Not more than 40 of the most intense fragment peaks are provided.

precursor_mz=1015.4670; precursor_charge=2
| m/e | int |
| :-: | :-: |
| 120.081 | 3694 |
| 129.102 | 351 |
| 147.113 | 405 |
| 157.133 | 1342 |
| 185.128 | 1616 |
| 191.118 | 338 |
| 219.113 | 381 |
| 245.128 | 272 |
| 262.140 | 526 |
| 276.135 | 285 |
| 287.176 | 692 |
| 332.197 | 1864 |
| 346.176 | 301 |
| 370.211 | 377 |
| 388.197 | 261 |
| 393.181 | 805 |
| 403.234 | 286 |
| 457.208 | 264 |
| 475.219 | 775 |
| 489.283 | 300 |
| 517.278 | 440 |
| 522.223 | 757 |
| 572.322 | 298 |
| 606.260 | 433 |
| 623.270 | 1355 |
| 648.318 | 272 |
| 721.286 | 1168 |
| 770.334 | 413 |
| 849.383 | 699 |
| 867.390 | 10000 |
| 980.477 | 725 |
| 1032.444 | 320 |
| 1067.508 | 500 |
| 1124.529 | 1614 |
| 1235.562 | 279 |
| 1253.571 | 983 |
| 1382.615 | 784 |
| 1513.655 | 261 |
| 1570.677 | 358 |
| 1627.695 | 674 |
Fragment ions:
* 147.113 = y1 +K
* 262.140 = y2 +D
* 393.181 = y3 +M
* 522.223 = y4 +E
* 623.270 = y5 +T
* 770.334 = y6 +F
* 867.390 = y7 +P
* 980.477 = y8 +I
* 1067.508 = y9 +S
* 1124.529 = y10 +G
* 1253.571 = y11 +E
* 1382.615 = y12 +E
* 1513.655 = y13 +M
* 1570.677 = y14 +G
* 1627.695 = y15 +G
* 185.128 = b2 +AL
* 332.197 = b3 +F
* 403.234 = b4 +A
* 517.278 = b6 +GG
* 648.318 = b7 +M
* 129.102 = y1-H2O
* 849.383 = y7-H2O
* 1235.562 = y11-H2O
* 1032.444 = b11-H2O
* 157.133 = a2
* 489.283 = a6
* 191.118 = int FA-CO
* 219.113 = int FA
* 245.128 = int PF
* 276.135 = int FAG
* 346.176 = int PFT
* 475.219 = int PFTE
* 606.260 = int PFTEM
* 721.286 = int PFTEMD
* 120.081 = Imm-F
Candidate: ALFAGGMEEGSIPFTEMDK
Certainty: almost certain, 99%
Modifications: none | Precursor mass error: +1.1 ppm | Explained intensity: 95% | Measured neutral mass: 2028.919 Da

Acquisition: Cleaved with trypsin. Instrument used: Orbitrap Exploris 480. Fragmentation used: HCD.